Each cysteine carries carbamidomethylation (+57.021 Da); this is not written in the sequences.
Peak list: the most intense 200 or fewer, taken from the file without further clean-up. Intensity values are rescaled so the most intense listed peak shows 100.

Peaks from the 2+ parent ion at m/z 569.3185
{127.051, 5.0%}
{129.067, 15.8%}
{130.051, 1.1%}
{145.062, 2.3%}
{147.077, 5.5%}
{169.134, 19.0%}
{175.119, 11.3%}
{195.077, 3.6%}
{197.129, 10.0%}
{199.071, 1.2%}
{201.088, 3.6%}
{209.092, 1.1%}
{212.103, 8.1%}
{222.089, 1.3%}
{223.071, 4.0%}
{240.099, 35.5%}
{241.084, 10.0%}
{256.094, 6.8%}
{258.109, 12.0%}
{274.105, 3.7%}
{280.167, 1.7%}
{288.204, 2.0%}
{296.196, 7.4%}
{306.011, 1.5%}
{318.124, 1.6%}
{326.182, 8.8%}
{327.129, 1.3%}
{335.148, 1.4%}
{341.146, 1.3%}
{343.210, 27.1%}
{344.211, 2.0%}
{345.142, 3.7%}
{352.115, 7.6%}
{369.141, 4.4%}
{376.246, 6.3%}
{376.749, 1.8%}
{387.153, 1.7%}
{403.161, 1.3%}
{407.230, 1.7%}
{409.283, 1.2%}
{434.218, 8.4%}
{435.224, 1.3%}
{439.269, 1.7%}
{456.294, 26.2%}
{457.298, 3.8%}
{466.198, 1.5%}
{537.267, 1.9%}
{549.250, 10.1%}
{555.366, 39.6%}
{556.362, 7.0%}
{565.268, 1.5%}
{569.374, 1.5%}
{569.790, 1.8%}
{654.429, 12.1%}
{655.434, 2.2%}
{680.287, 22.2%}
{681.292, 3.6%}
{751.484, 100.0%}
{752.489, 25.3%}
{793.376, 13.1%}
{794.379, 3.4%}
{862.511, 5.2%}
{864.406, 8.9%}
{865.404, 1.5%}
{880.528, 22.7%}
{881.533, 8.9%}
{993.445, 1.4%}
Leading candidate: EQEPVVLPAR (0.99)
Mods: none
Molecular formula: C50H84N14O16
Error: +3.1 ppm
Matched intensity: 70%
Bond coverage: 7 of 9
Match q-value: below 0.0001
Neutral mass: 1136.622 Da
Identified fragments:
- y1 +R, 175.12
- y3 +PA, 343.21
- y4 +L, 456.29
- y5 +V, 555.37
- y6 +V, 654.43
- y7 +P, 751.48
- y7^2, 376.25
- y8 +E, 880.53
- b2 +EQ, 258.11
- b3 +E, 387.15
- y3-17, 326.18
- y4-17, 439.27
- y8-18, 862.51
- b2-18, 240.10
- b2-17, 241.08
- b3-18, 369.14
- b4-18, 466.20
- b5-18, 565.27
- internal PV-28, 169.13
- internal PV, 197.13
- internal PVV, 296.20
- internal PVVL, 409.28
- y3 13C, 344.21
- y7^2 13C, 376.75
- y4 13C, 457.30
- y6 13C, 655.43
- y7 13C, 752.49
- y8 13C, 881.53
Likely also present: GSEALMDVCR (2+), giving b2 145.06, b3 274.11, y2 335.15, b4 345.14, y3 434.22, y4 549.25, y5 680.29, y6 793.38, y7 864.41

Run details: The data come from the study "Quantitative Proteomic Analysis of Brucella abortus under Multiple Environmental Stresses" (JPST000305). The material is from Brucella abortus. Sample conditions: strain: 104-M; material: cells. The protease here was trypsin. Spectra from Q Exactive.